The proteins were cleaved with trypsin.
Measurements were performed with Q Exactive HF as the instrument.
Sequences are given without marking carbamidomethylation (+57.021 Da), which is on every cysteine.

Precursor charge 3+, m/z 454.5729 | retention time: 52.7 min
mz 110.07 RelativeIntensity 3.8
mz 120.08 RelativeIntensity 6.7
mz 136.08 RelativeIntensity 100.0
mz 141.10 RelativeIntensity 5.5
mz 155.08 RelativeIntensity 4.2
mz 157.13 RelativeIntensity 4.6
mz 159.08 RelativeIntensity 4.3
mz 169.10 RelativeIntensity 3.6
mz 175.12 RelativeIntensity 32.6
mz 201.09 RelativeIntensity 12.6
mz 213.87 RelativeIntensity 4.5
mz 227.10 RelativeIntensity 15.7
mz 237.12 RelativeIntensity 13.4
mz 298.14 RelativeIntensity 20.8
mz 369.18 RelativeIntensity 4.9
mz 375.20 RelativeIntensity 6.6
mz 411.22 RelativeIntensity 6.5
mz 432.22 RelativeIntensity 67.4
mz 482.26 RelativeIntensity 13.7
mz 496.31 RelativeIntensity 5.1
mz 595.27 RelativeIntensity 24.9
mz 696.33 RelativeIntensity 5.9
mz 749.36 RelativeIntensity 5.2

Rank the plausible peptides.
APEALLATYGAER
ID confidence: secure, 99%

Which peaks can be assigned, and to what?
136.08 (Y immonium) | 141.10 (a_2) | 169.10 (b_2) | 175.12 (y_1) | 201.09 (int EA) | 227.10 (int PE) | 298.14 (b_3) | 369.18 (b_4) | 375.20 (y_3) | 411.22 (int PEAL) | 432.22 (y_4) | 482.26 (b_5) | 696.33 (y_6) | 749.36 (y_7-H2O)

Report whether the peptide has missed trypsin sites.
No.